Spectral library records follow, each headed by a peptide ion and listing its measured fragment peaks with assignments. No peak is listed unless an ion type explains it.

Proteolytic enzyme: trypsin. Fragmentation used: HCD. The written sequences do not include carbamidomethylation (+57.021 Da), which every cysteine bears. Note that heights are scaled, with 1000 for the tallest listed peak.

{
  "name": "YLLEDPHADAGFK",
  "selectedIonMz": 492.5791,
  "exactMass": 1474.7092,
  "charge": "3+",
  "mz": [957.453, 842.418, 745.355, 608.307, 600.283, 422.233, 421.715, 412.707, 373.186, 358.161, 277.157, 249.160],
  "rel": [156, 386, 202, 386, 141, 231, 952, 159, 445, 204, 167, 1000],
  "annotation": ["y9", "y8", "y7", "y6", "y11++", "y4", "y8++", "y8-H2O++", "y7++", "int. LED", "b2", "a2"]
}
Assignment confidence: secure

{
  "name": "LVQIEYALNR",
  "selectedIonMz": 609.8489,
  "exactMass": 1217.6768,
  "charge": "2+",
  "mz": [1105.596, 1006.534, 989.510, 988.517, 878.475, 765.390, 747.386, 636.348, 494.766, 473.285, 470.263, 456.257, 402.247, 385.221, 371.194, 353.182, 341.219, 289.163, 272.136, 243.135, 242.151, 235.108, 228.135, 225.124, 214.155, 213.160, 185.165, 175.119, 136.076],
  "rel": [80, 821, 276, 127, 882, 1000, 87, 620, 440, 381, 29, 32, 193, 37, 36, 57, 490, 136, 66, 59, 69, 32, 150, 64, 232, 351, 883, 164, 286],
  "annotation": ["y9", "y8", "y8-NH3", "y8-H2O", "y7", "y6", "y6-H2O", "y5", "y8-H2O++", "y4", "int. VQIE", "y4-NH3", "y3", "y3-NH3", "int. QIE", "int. QIE-H2O", "b3", "y2", "y2-NH3", "int. IE", "int. QI", "int. YA", "int. VQ", "int. IE-H2O", "int. QI-CO", "b2", "a2", "y1", "Imm-Y"]
}
Assignment confidence: secure

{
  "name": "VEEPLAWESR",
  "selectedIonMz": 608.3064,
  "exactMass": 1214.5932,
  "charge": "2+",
  "mz": [1116.539, 987.492, 969.480, 858.448, 761.393, 648.312, 577.273, 468.264, 429.728, 391.194, 358.163, 282.182, 262.151, 259.094, 241.083, 231.097, 229.119, 211.145, 201.124, 183.150, 175.120, 159.092],
  "rel": [105, 353, 70, 1000, 209, 416, 283, 25, 239, 162, 85, 54, 142, 88, 35, 29, 641, 90, 632, 167, 50, 26],
  "annotation": ["y9", "y8", "y8-H2O", "y7", "y6", "y5", "y4", "int. PLAW", "y7++", "y3", "b3", "int. PLA", "y2", "int. EE", "int. EE-H2O", "int. EE-CO", "b2", "int. PL", "a2", "int. PL-CO", "y1", "Imm-W"]
}
Assignment confidence: secure

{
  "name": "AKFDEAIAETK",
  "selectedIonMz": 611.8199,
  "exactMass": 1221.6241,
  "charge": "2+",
  "mz": [1023.501, 1005.491, 876.430, 775.402, 761.408, 662.321, 632.364, 567.789, 561.326, 463.182, 462.235, 392.146, 377.206, 359.196, 347.208, 329.198, 316.115, 314.171, 248.161, 230.151, 200.140, 183.114, 147.113, 130.087, 129.103],
  "rel": [270, 25, 115, 20, 65, 17, 49, 13, 48, 55, 20, 26, 33, 37, 42, 19, 28, 14, 417, 80, 159, 28, 177, 64, 1000],
  "annotation": ["y9", "y9-H2O", "y8", "b7", "y7", "b6", "y6", "y10-NH3++", "y5", "int. FDEA", "b4", "int. FDE", "y3", "y3-H2O", "b3", "b3-H2O", "int. DEA", "int. EAI", "y2", "y2-H2O", "b2", "b2-NH3", "y1", "y1-NH3", "y1-H2O"]
}
Assignment confidence: secure

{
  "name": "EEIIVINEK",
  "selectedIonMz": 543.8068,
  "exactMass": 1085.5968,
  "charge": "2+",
  "mz": [828.522, 715.436, 602.355, 503.285, 390.199, 373.176, 354.168, 259.093, 241.083, 231.099, 147.113, 130.087, 129.102],
  "rel": [159, 433, 676, 410, 333, 178, 169, 381, 218, 294, 861, 543, 1000],
  "annotation": ["y7", "y6", "y5", "y4", "y3", "y3-NH3", "b3-H2O", "b2", "b2-H2O", "a2", "y1", "y1-NH3", "y1-H2O"]
}
Assignment confidence: secure